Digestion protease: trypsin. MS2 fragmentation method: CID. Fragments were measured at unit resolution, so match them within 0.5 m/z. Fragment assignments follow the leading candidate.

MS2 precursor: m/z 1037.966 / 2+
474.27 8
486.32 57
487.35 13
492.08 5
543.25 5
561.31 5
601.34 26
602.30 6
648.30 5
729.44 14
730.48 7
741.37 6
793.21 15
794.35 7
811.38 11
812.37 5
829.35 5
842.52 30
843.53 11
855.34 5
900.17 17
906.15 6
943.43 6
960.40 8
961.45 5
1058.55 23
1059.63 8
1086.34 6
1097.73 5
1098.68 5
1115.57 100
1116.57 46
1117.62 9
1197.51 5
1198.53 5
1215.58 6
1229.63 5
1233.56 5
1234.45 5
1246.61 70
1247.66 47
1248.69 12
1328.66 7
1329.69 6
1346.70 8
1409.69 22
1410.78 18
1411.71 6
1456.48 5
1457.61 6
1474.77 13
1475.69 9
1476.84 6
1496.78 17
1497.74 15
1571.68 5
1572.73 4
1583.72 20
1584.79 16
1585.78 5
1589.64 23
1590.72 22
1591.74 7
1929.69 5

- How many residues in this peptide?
  19 residues.

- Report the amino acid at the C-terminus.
  Residue: lysine (K).

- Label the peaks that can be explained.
  y4 (486.32), y5 +D (601.34), y6 +Q (729.44), y7 +L (842.52), y9 +SE (1058.55), y10 +G (1115.57), y11 +M (1246.61), y12 +Y (1409.69), y13 +S (1496.78), y14 +S (1583.72), y17 2+ +SGA (900.17), b8 (829.35), b9 +M (960.40), b12 +GSE (1233.56), b13 +L (1346.70), b14 +Q (1474.77), b15 +D (1589.64), y10-NH3 (1098.68), y11-NH3 (1229.63), b5-H2O (474.27), b6-H2O (561.31), b7-H2O (648.30), b8-H2O (811.38), b11-H2O (1086.34), b12-H2O (1215.58), b13-H2O (1328.66), b14-H2O (1456.48), b14-NH3 (1457.61), b15-H2O (1571.68), y4 iso1 (487.35), y5 iso1 (602.30), y6 iso1 (730.48), y7 iso1 (843.53), b9 iso1 (961.45), y9 iso1 (1059.63), y10 iso1 (1116.57), b12 iso1 (1234.45), y11 iso1 (1247.66), b13-H2O iso1 (1329.69), y12 iso1 (1410.78), b14 iso1 (1475.69), y13 iso1 (1497.74), y14 iso1 (1584.79), b15 iso1 (1590.72)

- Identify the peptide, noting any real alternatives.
  * EFSGASSYMGSELQDPEIK (very strong, 99%)